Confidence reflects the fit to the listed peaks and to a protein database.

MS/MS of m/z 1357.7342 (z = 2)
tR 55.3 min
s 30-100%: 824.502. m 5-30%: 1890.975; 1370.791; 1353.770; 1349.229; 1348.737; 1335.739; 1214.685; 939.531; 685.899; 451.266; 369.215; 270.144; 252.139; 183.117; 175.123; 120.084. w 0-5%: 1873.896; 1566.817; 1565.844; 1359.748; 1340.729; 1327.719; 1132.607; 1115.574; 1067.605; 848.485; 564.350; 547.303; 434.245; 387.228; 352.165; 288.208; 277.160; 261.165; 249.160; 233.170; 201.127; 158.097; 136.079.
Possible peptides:
* VTSVVTGFNNLPDRFKDFLLYLR (confidence 99%)
Mods: none
Formula: C127H196N32O34
Error: -2.0 ppm
Explained intensity: 73%
Protein: N-acetyllactosaminide beta-1,3-N-acetylglucosaminyltransferase 2 (B3GNT2, Q9NY97)
Protein positions: 102-124
Species: Homo sapiens
Neutral mass: 2713.454 Da
Residues the ladder does not order: V1-T2, S3-V4, V5-N10, P12-D13, F18-L19, L22-R23
Ions assigned: 288.21 (y2); 451.27 (y3); 564.35 (y4); 824.50 (y6); 939.53 (y7); 1067.61 (y8); 1214.69 (y9); 1370.79 (y10); 848.49 (y13++); 201.13 (b2); 387.23 (b4); 1132.61 (b11); 1890.98 (b17); 434.25 (y3-NH3); 1353.77 (y10-NH3); 1565.84 (y12-NH3); 270.14 (b3-H2O); 369.22 (b4-H2O); 1115.57 (b11-NH3); 1348.74 (precursor-H2O++); 1349.23 (precursor-NH3++); 547.30 (int DRFK)

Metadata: The sample was sourced from Homo sapiens. The sample was digested using trypsin. The peptide ions were fragmented by HCD.